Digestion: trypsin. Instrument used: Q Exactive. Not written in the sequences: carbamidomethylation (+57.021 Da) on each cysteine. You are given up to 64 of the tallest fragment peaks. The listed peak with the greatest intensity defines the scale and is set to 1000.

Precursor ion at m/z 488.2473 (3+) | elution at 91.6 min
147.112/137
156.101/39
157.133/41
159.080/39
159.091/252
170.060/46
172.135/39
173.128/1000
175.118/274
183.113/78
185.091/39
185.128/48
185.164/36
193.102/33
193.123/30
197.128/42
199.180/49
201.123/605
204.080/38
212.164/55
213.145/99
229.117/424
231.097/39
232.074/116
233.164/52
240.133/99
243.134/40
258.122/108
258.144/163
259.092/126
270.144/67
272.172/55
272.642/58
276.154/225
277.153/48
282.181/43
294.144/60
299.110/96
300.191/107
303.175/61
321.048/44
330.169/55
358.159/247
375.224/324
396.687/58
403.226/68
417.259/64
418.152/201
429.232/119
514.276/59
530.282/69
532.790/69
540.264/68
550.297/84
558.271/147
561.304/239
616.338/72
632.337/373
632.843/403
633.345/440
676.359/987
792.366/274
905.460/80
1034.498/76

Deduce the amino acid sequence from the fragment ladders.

Precursor: m/z 488.2473; charge: 3+; neutral mass: 1461.720 Da.

y ions: C-terminus first, starting mass water plus a proton (19.018):
y1 147.112: +128.094 = K
y2 276.154: +129.042 = E
y3 375.224: +99.070 = V
y4 561.304: +186.080 = W
y5 632.337: +71.033 = A
y6 792.366: +160.029 = C(+57.02)
y7 905.460: +113.094 = L/I
y8 1034.498: +129.038 = E
Last y ion to MH+: 428.23 = a gap, left open

For the b series, read from the N-terminus and start from a proton (1.007):
b2 201.123: +200.116 = maybe L/I + S, or T + V; order not shown
b3 300.191: +99.068 = V
b4 429.232: +129.041 = E
b5 558.271: +129.039 = E

Sequence with mass gaps: {200.116}VEELCAWVEK. Mass does not tell L from I, so L stands for either.

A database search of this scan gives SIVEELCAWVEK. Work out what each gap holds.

The gap of 200.116 is SI, calculated 200.116.
The whole peptide comes to 1461.717 Da, against 1461.720 measured.

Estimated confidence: very high
Labelled peaks:
147.112	y(1)
159.091	immonium W
173.128	a(2)
183.113	b(2)-H2O
201.123	b(2)
204.080	int. CA-CO
229.117	int. VE
231.097	int. EE-CO
232.074	int. CA
243.134	int. EL
258.122	int. AW
258.144	y(2)-H2O
259.092	int. EE
272.642	y(4)-NH3++
276.154	y(2)
282.181	b(3)-H2O
300.191	b(3)
358.159	int. VEE
375.224	y(3)
396.687	y(6)++
418.152	int. CAW
429.232	b(4)
530.282	a(5)
540.264	b(5)-H2O
558.271	b(5)
561.304	y(4)
632.337	y(5)
792.366	y(6)
905.460	y(7)
1034.498	y(8)